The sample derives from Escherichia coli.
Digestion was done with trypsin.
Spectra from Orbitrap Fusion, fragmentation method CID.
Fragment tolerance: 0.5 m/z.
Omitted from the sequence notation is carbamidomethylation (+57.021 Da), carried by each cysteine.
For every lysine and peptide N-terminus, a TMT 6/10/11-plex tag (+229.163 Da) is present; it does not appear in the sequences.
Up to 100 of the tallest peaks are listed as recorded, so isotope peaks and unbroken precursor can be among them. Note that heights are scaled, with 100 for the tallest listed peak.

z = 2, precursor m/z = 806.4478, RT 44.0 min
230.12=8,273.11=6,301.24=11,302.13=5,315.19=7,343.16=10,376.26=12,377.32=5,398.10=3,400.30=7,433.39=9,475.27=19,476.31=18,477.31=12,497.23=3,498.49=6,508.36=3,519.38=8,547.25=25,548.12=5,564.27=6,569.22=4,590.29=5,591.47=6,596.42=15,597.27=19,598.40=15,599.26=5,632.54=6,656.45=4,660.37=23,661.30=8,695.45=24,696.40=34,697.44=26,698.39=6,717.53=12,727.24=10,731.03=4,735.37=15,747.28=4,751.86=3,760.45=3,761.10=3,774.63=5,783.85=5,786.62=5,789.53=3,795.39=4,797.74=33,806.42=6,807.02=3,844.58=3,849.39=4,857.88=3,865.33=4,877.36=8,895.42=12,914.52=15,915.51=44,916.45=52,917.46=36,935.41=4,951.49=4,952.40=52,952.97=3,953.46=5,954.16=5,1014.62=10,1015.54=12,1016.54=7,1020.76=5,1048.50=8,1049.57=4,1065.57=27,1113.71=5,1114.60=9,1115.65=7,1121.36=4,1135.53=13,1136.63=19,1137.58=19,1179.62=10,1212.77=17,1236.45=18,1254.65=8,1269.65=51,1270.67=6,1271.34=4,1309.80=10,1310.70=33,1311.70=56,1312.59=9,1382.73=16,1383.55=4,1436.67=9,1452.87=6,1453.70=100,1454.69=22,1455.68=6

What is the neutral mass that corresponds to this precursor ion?
1610.881 Da. Working: subtract the proton mass 1.00728 from the m/z, then multiply by 2.

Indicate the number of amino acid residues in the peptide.
Peptide length = 11 residues.

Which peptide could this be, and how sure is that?
IGFIGCGNMGK
Estimated confidence: 99%

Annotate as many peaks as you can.
- 376.26: y1
- 433.39: y2
- 564.27: y3
- 735.37: y5
- 895.42: y6
- 952.40: y7
- 1065.57: y8
- 1212.77: y9
- 1269.65: y10
- 343.16: b1
- 400.30: b2
- 547.25: b3
- 660.37: b4
- 717.53: b5
- 1048.50: b8
- 1179.62: b9
- 1236.45: b10
- 935.41: y7-NH3
- 916.45: b7-H2O
- 315.19: a1
- 519.38: a3
- 797.74: precursor-H2O++
- 548.12: b3 iso1
- 661.30: b4 iso1
- 917.46: b7-H2O iso1
- 1049.57: b8 iso1
- 1270.67: y10 iso1

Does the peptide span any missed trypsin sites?
No.

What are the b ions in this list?
b1, b2, b3, b4, b5, b8, b9 and b10.